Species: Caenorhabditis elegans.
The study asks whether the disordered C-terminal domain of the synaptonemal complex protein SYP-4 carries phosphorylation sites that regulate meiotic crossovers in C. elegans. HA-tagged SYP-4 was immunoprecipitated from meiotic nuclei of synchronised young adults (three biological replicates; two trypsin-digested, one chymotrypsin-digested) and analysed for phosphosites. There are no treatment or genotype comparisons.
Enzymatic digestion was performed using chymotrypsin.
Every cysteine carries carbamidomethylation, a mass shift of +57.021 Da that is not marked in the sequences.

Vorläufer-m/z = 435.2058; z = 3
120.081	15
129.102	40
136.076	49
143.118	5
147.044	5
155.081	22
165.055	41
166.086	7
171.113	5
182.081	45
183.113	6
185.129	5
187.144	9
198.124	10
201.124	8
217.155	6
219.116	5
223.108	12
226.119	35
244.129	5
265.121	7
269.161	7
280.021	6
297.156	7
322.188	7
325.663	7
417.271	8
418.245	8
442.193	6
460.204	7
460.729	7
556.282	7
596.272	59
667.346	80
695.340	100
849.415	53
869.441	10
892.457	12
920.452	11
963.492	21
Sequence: RMHGNVPGAAMY
Est. probability: 0.90
Modified residues: none
Formula: C55H86N18O15S2
Calculated monoisotopic mass: 1302.5961 Da
Precursor error: -0.4 ppm
Share of listed intensity explained: 63%
Bond coverage: 5 of 11
Observed mass: 1302.596 Da
Specificity: one end was not made by the enzyme
Residues whose order the peaks leave open: R1-N5, P7-G8, A10-M11
Fragment annotation:
mz,ion
695.340,b6
667.346,a6
596.272,b5
849.415,b8
136.076,immonium Y
182.081,y1
226.119,internal PGA
155.081,internal PG
892.457,a9
920.452,b9
297.156,internal PGAA
460.729,b9²⁺